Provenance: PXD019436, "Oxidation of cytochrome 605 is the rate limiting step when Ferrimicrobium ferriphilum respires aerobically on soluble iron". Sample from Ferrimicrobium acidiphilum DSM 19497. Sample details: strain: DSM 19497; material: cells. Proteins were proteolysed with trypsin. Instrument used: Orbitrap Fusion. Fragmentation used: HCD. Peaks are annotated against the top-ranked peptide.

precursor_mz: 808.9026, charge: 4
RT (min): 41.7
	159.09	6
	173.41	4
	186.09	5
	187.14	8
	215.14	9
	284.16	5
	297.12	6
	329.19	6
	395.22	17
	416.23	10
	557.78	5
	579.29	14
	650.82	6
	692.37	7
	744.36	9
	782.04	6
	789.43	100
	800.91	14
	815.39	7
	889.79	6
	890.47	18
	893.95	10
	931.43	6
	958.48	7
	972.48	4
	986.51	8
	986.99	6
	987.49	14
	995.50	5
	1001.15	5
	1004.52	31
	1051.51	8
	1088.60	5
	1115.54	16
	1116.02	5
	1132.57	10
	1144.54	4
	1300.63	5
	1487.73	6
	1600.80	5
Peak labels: 329.19 -> y3 | 416.23 -> y4 | 579.29 -> y5 | 692.37 -> y6 | 789.43 -> y7 | 395.22 -> y7^2 | 890.47 -> y8 | 1004.52 -> y9 | 1132.57 -> y10 | 215.14 -> b2 | 931.43 -> b9 | 1144.54 -> b11 | 1487.73 -> b14 | 744.36 -> b14^2 | 1600.80 -> b15 | 800.91 -> b15^2 | 893.95 -> b16^2 | 958.48 -> b17^2 | 986.99 -> b18^2 | 986.51 -> y9-18 | 987.49 -> y9-17 | 1115.54 -> y10-17 | 557.78 -> y10-18^2 | 1300.63 -> y12-17 | 650.82 -> y12-17^2 | 284.16 -> b3-18 | 187.14 -> a2 | 186.09 -> internal-GQ | 159.09 -> imm. W
Hits:
* LTSSC(cam)GPEVGRPVFLWEGQQNTPLYSGPR (very high)
Chemical formula: C143H218N40O44S | Monoisotopic mass: 3231.5771 Da | Precursor error: +1.3 ppm | Protein: Glycosyltransferase RgtA/B/C/D-like domain-containing protein (FEAC_29130, A0A0D8FQC8) | Precursor neutral mass: 3231.581 Da